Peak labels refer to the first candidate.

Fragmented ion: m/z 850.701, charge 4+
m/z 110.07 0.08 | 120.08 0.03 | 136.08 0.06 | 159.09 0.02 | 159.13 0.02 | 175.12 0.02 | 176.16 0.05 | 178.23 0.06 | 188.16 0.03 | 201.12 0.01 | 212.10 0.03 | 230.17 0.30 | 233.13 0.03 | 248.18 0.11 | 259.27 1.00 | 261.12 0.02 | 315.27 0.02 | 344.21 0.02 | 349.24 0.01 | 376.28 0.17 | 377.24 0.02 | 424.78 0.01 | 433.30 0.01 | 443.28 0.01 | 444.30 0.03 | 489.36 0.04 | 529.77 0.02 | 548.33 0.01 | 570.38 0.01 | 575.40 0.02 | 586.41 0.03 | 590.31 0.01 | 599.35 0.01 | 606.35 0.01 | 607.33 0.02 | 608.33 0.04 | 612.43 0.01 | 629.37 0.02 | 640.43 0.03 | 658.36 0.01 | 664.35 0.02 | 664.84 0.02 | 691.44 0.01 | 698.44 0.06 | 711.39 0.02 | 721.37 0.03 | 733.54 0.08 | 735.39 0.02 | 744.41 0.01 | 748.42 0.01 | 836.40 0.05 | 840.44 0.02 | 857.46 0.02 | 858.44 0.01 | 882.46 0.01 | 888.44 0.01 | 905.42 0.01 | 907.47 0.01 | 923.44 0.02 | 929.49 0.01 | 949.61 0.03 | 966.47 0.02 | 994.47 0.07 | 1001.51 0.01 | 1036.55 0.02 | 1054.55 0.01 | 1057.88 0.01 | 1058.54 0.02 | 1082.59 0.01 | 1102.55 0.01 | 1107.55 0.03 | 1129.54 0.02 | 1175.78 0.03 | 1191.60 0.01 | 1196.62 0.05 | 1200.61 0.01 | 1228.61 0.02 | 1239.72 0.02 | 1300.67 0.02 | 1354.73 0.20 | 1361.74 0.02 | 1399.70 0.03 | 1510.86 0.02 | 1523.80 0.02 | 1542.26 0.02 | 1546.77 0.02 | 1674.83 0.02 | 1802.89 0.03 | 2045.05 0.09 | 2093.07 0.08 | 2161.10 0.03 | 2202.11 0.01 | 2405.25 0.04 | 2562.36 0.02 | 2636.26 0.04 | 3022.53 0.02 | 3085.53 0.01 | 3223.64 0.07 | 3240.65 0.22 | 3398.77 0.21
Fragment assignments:
  376.28 y1 +K[+229.1629]
  548.33 y3 +GD
  711.39 y4 +Y
  599.35 y6++ +K[+229.1629]E
  1510.86 y9 +LAE
  2161.10 y14
  377.24 b1 +[+229.1629]-F
  607.33 b3 +TE
  664.35 b4 +G
  735.39 b5 +A
  882.46 b6 +F
  1239.72 b7 +K[+229.1629]
  1354.73 b8 +N[+0.9840]
  1523.80 b9-NH3
  349.24 a1
  120.08 imm F
  136.08 imm Y
  159.09 imm W
  230.17 cleaved tag
Peptide call: [+229.1629]-FTEGAFK[+229.1629]N[+0.9840]WGYELAEK[+229.1629]EYGDK[+229.1629] [confident]
PTMs: a TMT 6/10/11-plex tag on the N-terminus, a TMT 6/10/11-plex tag on K7, deamidation on N8, a TMT 6/10/11-plex tag on K16 and a TMT 6/10/11-plex tag on K21 | Elemental formula: C147[13C]16H239N29[15N]4O45 | Calculated monoisotopic mass: 3398.7846 Da | Cleavages seen: 12 of 20 | Order not fixed by the main ion series: T2-E3, W9-E12, L13-E15, K16-E17, G19-D20

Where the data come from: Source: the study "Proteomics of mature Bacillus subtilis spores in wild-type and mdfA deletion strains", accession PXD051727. The sample under study is from Bacillus subtilis PY79. Sample details: strain: PY79; material: mature spores; extract: high pH reversed-phase peptide fraction; fraction: 5. Digestion protease: trypsin. Spectra from Orbitrap Fusion.